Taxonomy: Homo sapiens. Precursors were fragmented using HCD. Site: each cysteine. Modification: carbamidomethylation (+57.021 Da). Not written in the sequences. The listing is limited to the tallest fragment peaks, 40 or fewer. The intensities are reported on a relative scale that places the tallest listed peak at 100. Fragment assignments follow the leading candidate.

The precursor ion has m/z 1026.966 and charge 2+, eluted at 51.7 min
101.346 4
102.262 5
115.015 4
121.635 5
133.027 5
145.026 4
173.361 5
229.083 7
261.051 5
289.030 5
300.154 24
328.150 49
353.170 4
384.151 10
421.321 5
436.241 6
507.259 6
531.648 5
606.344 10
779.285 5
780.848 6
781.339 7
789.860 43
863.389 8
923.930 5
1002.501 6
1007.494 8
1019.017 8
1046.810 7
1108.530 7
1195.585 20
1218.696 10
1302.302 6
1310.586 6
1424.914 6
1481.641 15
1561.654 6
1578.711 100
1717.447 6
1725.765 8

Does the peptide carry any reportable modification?
Yes, the peptide carries acetylation on the N-terminus.

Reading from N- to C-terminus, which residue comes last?
Phenylalanine, symbol F.

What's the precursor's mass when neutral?
2051.917 Da, obtained as 2 × (m/z − 1.00728).

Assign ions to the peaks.
- 229.083: b2
- 300.154: a3
- 328.150: b3
- 384.151: PGND internal
- 507.259: y4
- 606.344: y5
- 780.848: y15-18^2+
- 781.339: y15-17^2+
- 789.860: y15^2+
- 863.389: y16^2+
- 1007.494: y9
- 1108.530: y10
- 1195.585: y11
- 1310.586: y12
- 1481.641: y14
- 1578.711: y15
- 1725.765: y16

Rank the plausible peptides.
[+42.0106]-ADVFPGNDSTASQDVANRF (confident)

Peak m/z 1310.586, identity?
Ion: y12. m/z: 1310.586. Corresponds to the last 12 residues (DSTASQDVANRF), charge 1+.

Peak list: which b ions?
b2 and b3.

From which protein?
Protein kinase C alpha type (PRKCA, P17252), residues 2 to 20.

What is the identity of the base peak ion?
m/z 1578.711 represents y15, namely the last 15 residues (PGNDSTASQDVANRF), charge 1+.